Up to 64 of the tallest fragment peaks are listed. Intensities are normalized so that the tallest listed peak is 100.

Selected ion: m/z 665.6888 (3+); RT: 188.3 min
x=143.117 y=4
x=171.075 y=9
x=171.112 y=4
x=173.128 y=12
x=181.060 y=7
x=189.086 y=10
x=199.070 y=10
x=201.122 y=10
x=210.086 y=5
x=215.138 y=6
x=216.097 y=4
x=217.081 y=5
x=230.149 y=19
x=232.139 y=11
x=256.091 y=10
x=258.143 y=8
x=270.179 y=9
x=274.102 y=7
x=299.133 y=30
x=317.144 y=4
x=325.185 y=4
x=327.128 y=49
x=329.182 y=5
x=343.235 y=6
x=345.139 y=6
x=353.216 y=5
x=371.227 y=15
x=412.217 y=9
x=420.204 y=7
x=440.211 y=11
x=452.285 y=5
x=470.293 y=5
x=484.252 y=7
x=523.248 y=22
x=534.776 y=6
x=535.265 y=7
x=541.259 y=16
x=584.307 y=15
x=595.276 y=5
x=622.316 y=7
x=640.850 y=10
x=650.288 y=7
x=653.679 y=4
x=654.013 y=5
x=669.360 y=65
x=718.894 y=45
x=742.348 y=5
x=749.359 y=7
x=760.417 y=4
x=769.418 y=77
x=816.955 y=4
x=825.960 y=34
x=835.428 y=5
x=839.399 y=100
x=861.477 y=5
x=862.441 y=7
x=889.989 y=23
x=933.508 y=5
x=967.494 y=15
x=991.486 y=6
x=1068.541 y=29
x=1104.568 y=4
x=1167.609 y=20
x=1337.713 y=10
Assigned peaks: y2 +GR (232.14), y5 +SFE (595.28), y6 +F (742.35), y7 +P (839.40), y7++ (420.20), y8 +K (967.49), y8++ (484.25), y9 +T (1068.54), y9++ (534.78), y10 +V (1167.61), y10++ (584.31), y11++ +I (640.85), y12 +G (1337.71), y12++ (669.36), y13++ +V (718.89), y14++ +T (769.42), y15++ +L (825.96), y16++ +A (861.48), y17++ +G (889.99), y18++ +S (933.51), b2 +ES (217.08), b3 +G (274.10), b4 +A (345.14), y14-H2O++ (760.42), y15-H2O++ (816.96), b2-H2O (199.07), b3-H2O (256.09), b4-H2O (327.13), b5-H2O (440.21), b6-H2O (541.26), a2 (189.09), a4 (317.14), internal-GI-CO (143.12), internal-GI (171.11), internal-TV-CO (173.13), internal-TV (201.12), internal-LT (215.14), internal-SGA (216.10), internal-TK (230.15), internal-TVG (258.14), internal-VGI (270.18), internal-SGAL (329.18), internal-LTVG (371.23)
Sequences that fit:
1. ESGALTVGIVTKPFSFEGR [99%]
Formula: C90H143N23O28 | Monoisotopic mass: 1994.0473 Da | Precursor mass error: -1.4 ppm | Matched intensity: 81% | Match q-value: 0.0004 | Residues the ladder does not order: S15-E17, G18-R19

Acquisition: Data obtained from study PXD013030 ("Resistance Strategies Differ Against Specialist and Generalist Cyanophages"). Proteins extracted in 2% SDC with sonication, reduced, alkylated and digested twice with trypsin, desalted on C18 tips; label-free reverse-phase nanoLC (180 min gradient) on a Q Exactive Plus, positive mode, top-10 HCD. The sample: organism: Synechococcus; treatment: cyanophage infection. Enzymatic digestion was performed using trypsin. Fragment ions were generated by HCD.